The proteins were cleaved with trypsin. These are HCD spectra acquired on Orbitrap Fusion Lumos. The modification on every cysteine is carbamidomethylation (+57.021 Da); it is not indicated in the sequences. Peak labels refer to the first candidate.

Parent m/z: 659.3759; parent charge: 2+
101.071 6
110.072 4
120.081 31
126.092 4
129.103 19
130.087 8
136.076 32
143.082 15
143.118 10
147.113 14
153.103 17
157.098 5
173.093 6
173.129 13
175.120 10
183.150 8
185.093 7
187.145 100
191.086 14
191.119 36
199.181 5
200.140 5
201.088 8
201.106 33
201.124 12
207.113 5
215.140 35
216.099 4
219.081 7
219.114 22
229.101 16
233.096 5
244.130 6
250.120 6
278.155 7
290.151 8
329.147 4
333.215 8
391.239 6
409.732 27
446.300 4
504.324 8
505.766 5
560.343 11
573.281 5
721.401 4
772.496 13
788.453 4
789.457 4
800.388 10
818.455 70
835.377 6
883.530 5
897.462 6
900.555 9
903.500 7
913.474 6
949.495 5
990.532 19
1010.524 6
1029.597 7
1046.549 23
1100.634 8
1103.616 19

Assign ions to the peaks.
mz,ion
147.113,y1
278.155,y2
391.239,y3
504.324,y4
789.457,y7
903.500,y8
990.532,y9
1103.616,y10
215.140,b2
129.103,y1-H2O
130.087,y1-NH3
187.145,a2

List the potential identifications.
TILSNEGVLLMK
Certainty: secure
Likely also present: AFAEQLVNLSVK (2+, m/z 659.87): b2 219.114, b3 290.151, y3 333.215, y4 446.300, y5 560.343, y7 772.496, y8 900.555, y9 1029.597, y10 1100.634